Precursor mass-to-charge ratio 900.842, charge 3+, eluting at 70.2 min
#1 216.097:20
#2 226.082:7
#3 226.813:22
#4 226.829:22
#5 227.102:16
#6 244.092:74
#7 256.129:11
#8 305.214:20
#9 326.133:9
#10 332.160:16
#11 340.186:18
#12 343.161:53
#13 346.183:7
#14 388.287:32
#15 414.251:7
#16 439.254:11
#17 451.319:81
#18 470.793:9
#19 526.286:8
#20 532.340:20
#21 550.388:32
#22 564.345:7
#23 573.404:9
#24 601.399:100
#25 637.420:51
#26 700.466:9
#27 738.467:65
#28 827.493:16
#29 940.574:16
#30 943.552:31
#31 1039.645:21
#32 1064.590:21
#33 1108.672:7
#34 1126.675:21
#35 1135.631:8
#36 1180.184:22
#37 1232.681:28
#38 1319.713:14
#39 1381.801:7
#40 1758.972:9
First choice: NEVPAK[+304.2071]PELVSPAYYTSVK[+304.2071] (almost certain, 99%)
PTMs: a TMTpro tag on K6 and a TMTpro tag on K19; Chemical formula: C112[13C]14H200N24[15N]4O36; Calculated monoisotopic mass: 2699.5031 Da; Explained intensity: 77%; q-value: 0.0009; Source protein: Fibronectin type-III domain-containing protein (Bd3610, Q6MHD9); Protein positions: 56-74; Species: Bdellovibrio bacteriovorus; Observed mass: 2699.504 Da; Stretches of unproven order: N1-E2, P4-K6, P7-V10
Ions assigned: y1 = 451.319 | y2 = 550.388 | y3 = 637.420 | y4 = 738.467 | y6 = 1064.590 | y7 = 1135.631 | y8 = 1232.681 | y9 = 1319.713 | b2 = 244.092 | b3 = 343.161 | b6 = 943.552 | b10 = 1381.801 | b2-H2O = 226.082 | b3-NH3 = 326.133 | a2 = 216.097 | PE internal = 227.102 | SPA internal = 256.129 | PAY internal = 332.160 | PEL internal = 340.186 | PELV internal = 439.254 | PELVS internal = 526.286 | PAK[+304.2071] internal = 601.399 | VPAK[+304.2071] internal = 700.466 | PAK[+304.2071]PE internal = 827.493 | PAK[+304.2071]PEL internal = 940.574 | cleaved tag = 305.214

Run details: Protease used: trypsin. What were the spectra measured on? Orbitrap Fusion Lumos.